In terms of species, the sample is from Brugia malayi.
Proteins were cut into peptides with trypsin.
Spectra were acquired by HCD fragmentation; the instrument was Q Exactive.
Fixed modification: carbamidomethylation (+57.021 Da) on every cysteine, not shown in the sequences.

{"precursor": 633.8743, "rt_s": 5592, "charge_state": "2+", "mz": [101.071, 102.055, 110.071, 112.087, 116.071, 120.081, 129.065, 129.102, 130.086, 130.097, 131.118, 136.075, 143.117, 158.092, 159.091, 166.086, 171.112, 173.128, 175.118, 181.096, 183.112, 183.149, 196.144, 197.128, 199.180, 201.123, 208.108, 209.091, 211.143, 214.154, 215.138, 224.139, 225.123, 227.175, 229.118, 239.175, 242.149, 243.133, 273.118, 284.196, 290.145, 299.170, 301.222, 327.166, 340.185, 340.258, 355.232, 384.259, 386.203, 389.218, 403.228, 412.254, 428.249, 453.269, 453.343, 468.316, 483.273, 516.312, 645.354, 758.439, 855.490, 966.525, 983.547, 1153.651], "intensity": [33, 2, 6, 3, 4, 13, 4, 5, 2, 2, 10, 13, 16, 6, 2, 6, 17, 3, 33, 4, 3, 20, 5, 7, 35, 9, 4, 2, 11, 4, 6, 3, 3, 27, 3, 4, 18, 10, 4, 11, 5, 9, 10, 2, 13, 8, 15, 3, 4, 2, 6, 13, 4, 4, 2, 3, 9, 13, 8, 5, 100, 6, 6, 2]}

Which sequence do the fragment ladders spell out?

A precursor at m/z 633.8743 with charge 2+ means a neutral mass of 1265.734 Da.

In the y series, reading runs from the C-terminus and begins at water plus a proton (19.018):
y1 175.118: +156.100 = R
y2 290.145: +115.027 = D
y3 403.228: +113.083 = L/I
y4 516.312: +113.084 = L/I
y5 645.354: +129.042 = E
y6 758.439: +113.085 = L/I
y7 855.490: +97.051 = P
y8 983.547: +128.057 = Q
y10 1153.651: +170.104 = perhaps A + V, or G + L/I (order unknown)
End of the y ladder to MH+: 113.09 = L/I

We read the b series from the N-terminus, starting from a proton (1.007):
b2 171.112: +170.105 = perhaps A + V, or G + L/I (order unknown)
b3 284.196: +113.084 = L/I
b4 412.254: +128.058 = Q

Between the cleavages of b 171.112 and y 1153.651, by the precursor mass: 57.01 = G

LGLQPIELLDR is the matched peptide, and its calculated mass is 1265.734 Da. The masses do not tell L from I, so that choice is not read from the ladders.

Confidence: 99%
Annotated peaks: 855.49 (y7), 199.18 (int. LL-CO), 101.07 (immonium Q), 175.12 (y1), 227.18 (int. LL), 183.15 (int. PI-CO), 242.15 (int. LQ), 171.11 (b2), 143.12 (a2), 340.19 (int. PIE), 412.25 (b4), 516.31 (y4), 284.20 (b3), 211.14 (int. PI), 243.13 (int. IE), 483.27 (y8-H2O 2+), 299.17 (int. GLQ), 201.12 (int. LD-CO), 645.35 (y5), 158.09 (y1-NH3), 215.14 (int. IE-CO), 966.53 (y8-NH3), 403.23 (y3), 983.55 (y8), 758.44 (y6), 290.15 (y2), 273.12 (y2-NH3), 453.27 (int. PIEL), 428.25 (y7 2+), 214.15 (int. LQ-CO), 386.20 (y3-NH3), 112.09 (immonium R-NH3), 229.12 (int. LD), 384.26 (a4), 225.12 (int. IE-H2O), 1153.65 (y10), 102.06 (immonium E)